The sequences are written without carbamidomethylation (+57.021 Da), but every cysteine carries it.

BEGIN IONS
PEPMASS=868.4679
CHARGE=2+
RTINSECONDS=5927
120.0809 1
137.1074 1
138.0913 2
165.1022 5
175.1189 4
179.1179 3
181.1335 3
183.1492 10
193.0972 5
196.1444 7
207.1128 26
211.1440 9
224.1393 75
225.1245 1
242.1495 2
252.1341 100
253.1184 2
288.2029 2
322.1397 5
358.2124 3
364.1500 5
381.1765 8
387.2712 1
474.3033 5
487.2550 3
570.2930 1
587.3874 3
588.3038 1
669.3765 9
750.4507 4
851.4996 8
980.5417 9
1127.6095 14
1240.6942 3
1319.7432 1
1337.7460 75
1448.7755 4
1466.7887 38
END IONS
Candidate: (ac)-NLEPLFETYLSVLR, probability 99%
Chemical formula: C81H126N18O24
Precursor mass error: +1.2 ppm
Matched intensity: 70%
Species: Homo sapiens
Neutral mass: 1734.921 Da
Order not shown by the fragments: N1-L2
Fragment ions: 175.12 y1; 288.20 y2; 387.27 y3; 474.30 y4; 587.39 y5; 750.45 y6; 851.50 y7; 980.54 y8; 1127.61 y9; 1240.69 y10; 1337.75 y11; 669.38 y11^2; 1466.79 y12; 1319.74 y11-18; 1448.78 y12-18; 252.13 b2-18; 253.12 b2-17; 381.18 b3-18; 242.15 a2; 183.15 internal PL-28; 211.14 internal PL; 358.21 internal PLF; 487.26 internal EPLF; 588.30 internal PLFET; 120.08 immonium F

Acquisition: The analysed material came from Homo sapiens. Conditions of this sample: material: saliva; clinical group: healthy; fraction: 3. Enzyme: trypsin. Dissociation method: HCD.